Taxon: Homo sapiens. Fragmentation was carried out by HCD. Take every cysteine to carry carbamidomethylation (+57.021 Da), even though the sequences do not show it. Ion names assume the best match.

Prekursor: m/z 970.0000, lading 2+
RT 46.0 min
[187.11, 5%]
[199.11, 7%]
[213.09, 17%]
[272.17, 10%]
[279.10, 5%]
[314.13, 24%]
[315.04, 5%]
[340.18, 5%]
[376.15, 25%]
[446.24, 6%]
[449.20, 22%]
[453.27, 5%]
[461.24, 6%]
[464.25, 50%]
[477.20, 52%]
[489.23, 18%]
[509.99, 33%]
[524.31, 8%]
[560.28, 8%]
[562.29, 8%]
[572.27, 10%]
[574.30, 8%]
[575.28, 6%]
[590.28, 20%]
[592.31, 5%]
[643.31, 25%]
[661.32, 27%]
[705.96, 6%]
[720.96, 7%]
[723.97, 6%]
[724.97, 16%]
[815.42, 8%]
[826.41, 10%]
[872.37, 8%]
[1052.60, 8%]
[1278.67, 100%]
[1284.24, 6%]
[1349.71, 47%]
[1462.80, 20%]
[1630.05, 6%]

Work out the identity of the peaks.
464.25	y4
592.31	y5
826.41	y7
1278.67	y11
1349.71	y12
1462.80	y13
199.11	b2
314.13	b3
477.20	b4
590.28	b5
661.32	b6
187.11	y2-NH3
446.24	y4-H2O
575.28	y5-NH3
572.27	b5-H2O
643.31	b6-H2O
449.20	a4
562.29	a5
213.09	internal PD
279.10	internal DY
340.18	internal PEI
376.15	internal PDY
453.27	internal PEII
489.23	internal PDYI
524.31	internal PEIIA

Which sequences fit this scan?
* TPDYIAPEIIAYQPYGK (prob. 99%)

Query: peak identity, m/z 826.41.
What appears at m/z 826.41 is y7, namely the last 7 residues (AYQPYGK), charge 1+.

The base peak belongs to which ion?
The signal at m/z 1278.67 is annotated y11: the last 11 residues (PEIIAYQPYGK), charge 1+.

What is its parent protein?
Protein kinase C alpha type (PRKCA, P17252), residues 501 to 517 (not unique: other genes encoding it, 2).

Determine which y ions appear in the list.
y4, y5, y7, y11, y12 and y13.